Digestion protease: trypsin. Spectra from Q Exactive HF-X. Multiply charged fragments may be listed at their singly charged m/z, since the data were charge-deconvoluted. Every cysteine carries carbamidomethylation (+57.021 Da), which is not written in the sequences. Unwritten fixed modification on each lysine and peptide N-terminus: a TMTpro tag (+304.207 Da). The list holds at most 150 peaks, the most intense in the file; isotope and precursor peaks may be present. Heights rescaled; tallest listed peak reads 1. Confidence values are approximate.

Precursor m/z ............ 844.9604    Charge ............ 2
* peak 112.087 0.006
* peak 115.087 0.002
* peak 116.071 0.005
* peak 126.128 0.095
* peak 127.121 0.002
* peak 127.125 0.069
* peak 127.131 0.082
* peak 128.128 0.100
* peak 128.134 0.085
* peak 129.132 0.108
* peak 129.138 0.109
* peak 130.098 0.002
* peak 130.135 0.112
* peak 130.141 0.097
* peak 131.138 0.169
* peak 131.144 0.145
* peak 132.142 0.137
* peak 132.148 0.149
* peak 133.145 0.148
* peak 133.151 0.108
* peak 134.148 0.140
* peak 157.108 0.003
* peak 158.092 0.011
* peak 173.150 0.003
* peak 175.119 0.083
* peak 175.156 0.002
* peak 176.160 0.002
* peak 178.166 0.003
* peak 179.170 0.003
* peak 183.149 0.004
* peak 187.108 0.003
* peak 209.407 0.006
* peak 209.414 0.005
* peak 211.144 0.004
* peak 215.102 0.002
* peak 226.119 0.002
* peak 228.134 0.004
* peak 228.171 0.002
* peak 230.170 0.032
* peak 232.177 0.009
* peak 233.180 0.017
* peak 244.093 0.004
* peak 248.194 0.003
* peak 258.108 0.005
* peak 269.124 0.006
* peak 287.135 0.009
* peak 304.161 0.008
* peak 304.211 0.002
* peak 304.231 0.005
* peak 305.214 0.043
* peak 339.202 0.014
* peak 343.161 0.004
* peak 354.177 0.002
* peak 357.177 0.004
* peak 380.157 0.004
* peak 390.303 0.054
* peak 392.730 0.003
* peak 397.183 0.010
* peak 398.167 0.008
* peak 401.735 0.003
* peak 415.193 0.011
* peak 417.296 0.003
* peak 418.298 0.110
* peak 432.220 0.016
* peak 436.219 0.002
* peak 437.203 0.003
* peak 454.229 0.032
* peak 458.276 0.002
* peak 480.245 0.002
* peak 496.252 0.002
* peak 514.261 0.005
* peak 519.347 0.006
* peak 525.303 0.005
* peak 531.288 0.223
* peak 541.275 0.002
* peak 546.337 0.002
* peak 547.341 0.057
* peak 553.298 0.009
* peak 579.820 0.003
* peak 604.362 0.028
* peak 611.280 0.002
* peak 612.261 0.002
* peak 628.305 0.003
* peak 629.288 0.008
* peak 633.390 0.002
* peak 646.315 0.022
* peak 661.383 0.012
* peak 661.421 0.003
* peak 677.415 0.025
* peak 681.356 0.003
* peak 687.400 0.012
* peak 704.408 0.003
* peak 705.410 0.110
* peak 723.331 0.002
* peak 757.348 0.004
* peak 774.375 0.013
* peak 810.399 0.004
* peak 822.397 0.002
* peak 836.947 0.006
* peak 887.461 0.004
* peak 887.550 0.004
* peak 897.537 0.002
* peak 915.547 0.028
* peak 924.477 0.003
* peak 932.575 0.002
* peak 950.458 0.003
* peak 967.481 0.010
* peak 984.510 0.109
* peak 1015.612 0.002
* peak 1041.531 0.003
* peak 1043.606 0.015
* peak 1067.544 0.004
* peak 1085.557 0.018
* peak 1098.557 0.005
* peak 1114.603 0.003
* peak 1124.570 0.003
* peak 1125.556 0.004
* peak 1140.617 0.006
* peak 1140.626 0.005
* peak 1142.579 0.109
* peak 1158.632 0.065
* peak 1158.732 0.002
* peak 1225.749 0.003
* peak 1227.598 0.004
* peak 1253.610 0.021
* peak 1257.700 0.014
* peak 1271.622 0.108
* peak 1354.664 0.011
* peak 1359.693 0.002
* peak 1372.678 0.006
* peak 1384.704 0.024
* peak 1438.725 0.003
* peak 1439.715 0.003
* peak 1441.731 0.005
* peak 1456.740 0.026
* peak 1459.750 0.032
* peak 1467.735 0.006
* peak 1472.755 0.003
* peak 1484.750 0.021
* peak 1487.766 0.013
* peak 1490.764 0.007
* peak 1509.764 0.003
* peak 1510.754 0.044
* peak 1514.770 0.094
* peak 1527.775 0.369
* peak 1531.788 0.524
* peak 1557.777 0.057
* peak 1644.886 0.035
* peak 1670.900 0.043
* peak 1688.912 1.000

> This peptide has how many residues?
The peptide has 12 residues.

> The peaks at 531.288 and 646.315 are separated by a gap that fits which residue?
Gap of 115.027 observed, consistent with residue mass 115.027 for aspartate (D).

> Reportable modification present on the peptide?
The answer is no.

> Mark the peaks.
y1 +R 175.119; y2 +E 304.161; y3 +Q 432.220; y4 +V 531.288; y5 +D 646.315; y6 +Q 774.375; y7 +L 887.461; y8 +P 984.510; y9 +T 1085.557; y10 +G 1142.579; y11 +E 1271.622; b1 +I 418.298; b2 +E 547.341; b3 +G 604.362; b4 +T 705.410; b6 +PL 915.547; b7 +Q 1043.606; b8 +D 1158.632; b9 +V 1257.700; y1-H2O 157.108; y1-NH3 158.092; y2-NH3 287.135; y3-NH3 415.193; y4-NH3 514.261; y5-H2O 628.305; y5-NH3 629.288; y6-NH3 757.348; y8-NH3 967.481; y9-H2O 1067.544; y10-H2O 1124.570; y10-NH3 1125.556; y11-H2O 1253.610; b4-H2O 687.400; b6-H2O 897.537; b8-H2O 1140.626; a1 390.303; a2 519.347; a4 677.415; a6 887.550; a7 1015.612; precursor 1688.912; PLQ internal 339.202; QDV internal 343.161; LQD internal 357.177; PLQD internal 454.229; PLQDV internal 553.298; PLQDVQ internal 681.356; immonium R-NH3 112.087; intact tag 305.214; reporter ion 126.128; reporter ion 127.121; reporter ion 127.125; reporter ion 127.131; reporter ion 128.128; reporter ion 128.134; reporter ion 129.132; reporter ion 129.138; reporter ion 130.135; reporter ion 130.141; reporter ion 131.138; reporter ion 131.144; reporter ion 132.142; reporter ion 132.148; reporter ion 133.145; reporter ion 133.151; reporter ion 134.148

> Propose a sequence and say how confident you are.
IEGTPLQDVQER
Posterior probability: 0.99

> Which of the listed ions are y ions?
y1, y2, y3, y4, y5, y6, y7, y8, y9, y10 and y11.

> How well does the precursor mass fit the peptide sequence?
Calculation gives m/z 844.9606, hence an error of -0.2 ppm.

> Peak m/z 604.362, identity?
Assignment for m/z 604.362: b3, i.e. the first 3 residues (IEG), charge 1+.